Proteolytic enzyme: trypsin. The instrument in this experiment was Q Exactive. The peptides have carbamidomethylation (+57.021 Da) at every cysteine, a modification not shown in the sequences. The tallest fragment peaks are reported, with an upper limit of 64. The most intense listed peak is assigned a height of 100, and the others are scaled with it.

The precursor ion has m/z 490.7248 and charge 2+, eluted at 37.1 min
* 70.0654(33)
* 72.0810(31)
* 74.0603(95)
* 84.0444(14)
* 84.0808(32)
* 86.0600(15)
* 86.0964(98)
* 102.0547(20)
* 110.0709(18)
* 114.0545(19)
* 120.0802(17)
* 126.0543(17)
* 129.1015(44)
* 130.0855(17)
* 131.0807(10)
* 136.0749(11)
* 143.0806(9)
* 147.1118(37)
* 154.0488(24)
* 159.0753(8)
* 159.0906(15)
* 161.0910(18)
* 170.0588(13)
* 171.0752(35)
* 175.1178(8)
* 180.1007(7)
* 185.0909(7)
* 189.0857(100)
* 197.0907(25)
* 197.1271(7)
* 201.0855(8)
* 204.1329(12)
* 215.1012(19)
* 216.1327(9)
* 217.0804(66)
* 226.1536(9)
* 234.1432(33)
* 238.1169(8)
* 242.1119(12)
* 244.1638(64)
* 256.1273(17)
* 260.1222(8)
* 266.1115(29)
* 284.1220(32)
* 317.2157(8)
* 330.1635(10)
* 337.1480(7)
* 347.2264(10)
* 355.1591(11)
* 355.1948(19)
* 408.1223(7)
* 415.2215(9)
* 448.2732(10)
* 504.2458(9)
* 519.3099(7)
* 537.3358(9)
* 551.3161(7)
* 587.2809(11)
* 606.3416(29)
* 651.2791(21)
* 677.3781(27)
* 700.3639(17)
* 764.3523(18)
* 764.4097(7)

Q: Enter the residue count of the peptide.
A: 8 amino acid residues.

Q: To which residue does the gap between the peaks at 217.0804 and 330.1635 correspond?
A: The distance between the peaks is 113.0831, which fits the residue mass of leucine or isoleucine (L/I), 113.0841.

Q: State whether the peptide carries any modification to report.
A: Yes, record oxidation on M4.

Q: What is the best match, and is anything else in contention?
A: SELM[+15.9949]MEPK, 0.95; alternatively SELMM[+15.9949]EPK, 0.05

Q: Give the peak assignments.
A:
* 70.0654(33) P immonium
* 72.0810(31) unassigned
* 74.0603(95) unassigned
* 84.0444(14) E-H2O immonium
* 84.0808(32) K-NH3 immonium
* 86.0600(15) unassigned
* 86.0964(98) L/I immonium
* 102.0547(20) E immonium
* 110.0709(18) unassigned
* 114.0545(19) unassigned
* 120.0802(17) unassigned
* 126.0543(17) unassigned
* 129.1015(44) y1-H2O
* 130.0855(17) y1-NH3
* 131.0807(10) unassigned
* 136.0749(11) unassigned
* 143.0806(9) unassigned
* 147.1118(37) y1
* 154.0488(24) unassigned
* 159.0753(8) unassigned
* 159.0906(15) unassigned
* 161.0910(18) unassigned
* 170.0588(13) unassigned
* 171.0752(35) unassigned
* 175.1178(8) unassigned
* 180.1007(7) unassigned
* 185.0909(7) unassigned
* 189.0857(100) a2
* 197.0907(25) unassigned
* 197.1271(7) unassigned
* 201.0855(8) unassigned
* 204.1329(12) unassigned
* 215.1012(19) unassigned
* 216.1327(9) unassigned
* 217.0804(66) b2
* 226.1536(9) y2-H2O
* 234.1432(33) unassigned
* 238.1169(8) unassigned
* 242.1119(12) unassigned
* 244.1638(64) y2
* 256.1273(17) unassigned
* 260.1222(8) unassigned
* 266.1115(29) unassigned
* 284.1220(32) unassigned
* 317.2157(8) unassigned
* 330.1635(10) b3
* 337.1480(7) unassigned
* 347.2264(10) unassigned
* 355.1591(11) unassigned
* 355.1948(19) y3-H2O
* 408.1223(7) int(M[+15.9949]ME)
* 415.2215(9) unassigned
* 448.2732(10) unassigned
* 504.2458(9) y4
* 519.3099(7) unassigned
* 537.3358(9) unassigned
* 551.3161(7) unassigned
* 587.2809(11) y5-CH4SO
* 606.3416(29) unassigned
* 651.2791(21) y5
* 677.3781(27) unassigned
* 700.3639(17) y6-CH4SO
* 764.3523(18) unassigned
* 764.4097(7) unassigned

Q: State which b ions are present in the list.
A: b2 and b3.

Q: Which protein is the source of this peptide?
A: EF-hand domain-containing protein (A0A671W847), residues 39 to 46.

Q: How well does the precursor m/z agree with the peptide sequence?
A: We calculate m/z 490.7250, so the error is -0.4 ppm.